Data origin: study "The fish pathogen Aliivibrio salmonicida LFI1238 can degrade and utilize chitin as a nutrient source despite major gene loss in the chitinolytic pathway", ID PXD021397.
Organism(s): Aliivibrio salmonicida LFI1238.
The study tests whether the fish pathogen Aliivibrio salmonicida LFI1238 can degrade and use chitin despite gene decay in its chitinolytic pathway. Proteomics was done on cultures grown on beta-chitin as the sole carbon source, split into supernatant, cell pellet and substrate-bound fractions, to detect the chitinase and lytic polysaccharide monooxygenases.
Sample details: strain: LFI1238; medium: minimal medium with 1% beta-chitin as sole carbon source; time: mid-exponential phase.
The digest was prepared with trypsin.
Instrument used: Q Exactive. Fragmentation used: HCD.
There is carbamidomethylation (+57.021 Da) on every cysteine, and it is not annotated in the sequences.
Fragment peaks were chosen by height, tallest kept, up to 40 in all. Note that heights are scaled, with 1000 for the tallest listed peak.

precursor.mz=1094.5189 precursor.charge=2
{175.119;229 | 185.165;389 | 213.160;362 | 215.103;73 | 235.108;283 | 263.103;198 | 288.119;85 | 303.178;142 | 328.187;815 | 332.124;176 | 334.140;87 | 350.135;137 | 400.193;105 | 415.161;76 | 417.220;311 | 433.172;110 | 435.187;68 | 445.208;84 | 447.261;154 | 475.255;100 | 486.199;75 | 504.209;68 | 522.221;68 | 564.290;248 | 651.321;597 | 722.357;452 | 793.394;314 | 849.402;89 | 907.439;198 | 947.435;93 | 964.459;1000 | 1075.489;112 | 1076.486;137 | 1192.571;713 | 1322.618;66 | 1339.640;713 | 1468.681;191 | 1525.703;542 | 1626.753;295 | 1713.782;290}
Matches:
- LVDFSTGEFVEGNAASFNQR	0.99
Modified residues: none; Calculated monoisotopic mass: 2187.0233 Da; Precursor mass error: -0.0 ppm; Cleavages seen: 17 of 19; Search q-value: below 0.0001; Taxon: Aliivibrio salmonicida; Measured neutral mass: 2187.023 Da; Order not shown by the fragments: L1-V2, V10-E11
Fragment annotation: 175.119 y1, 185.165 a2, 213.160 b2, 215.103 internal VD, 235.108 internal FS, 263.103 internal DF, 288.119 internal TGE, 303.178 y2, 328.187 b3, 332.124 internal DFS-H2O, 334.140 internal GEF, 350.135 internal DFS, 400.193 y3-NH3, 417.220 y3, 435.187 internal TGEF, 447.261 a4, 475.255 b4, 564.290 y4, 651.321 y5, 722.357 y6, 793.394 y7, 849.402 b8, 907.439 y8, 947.435 y9-NH3, 964.459 y9, 1075.489 y10-H2O, 1076.486 y10-H2O isotope, 1192.571 y11, 1322.618 y12-NH3, 1339.640 y12, 1468.681 y13, 1525.703 y14, 1626.753 y15, 1713.782 y16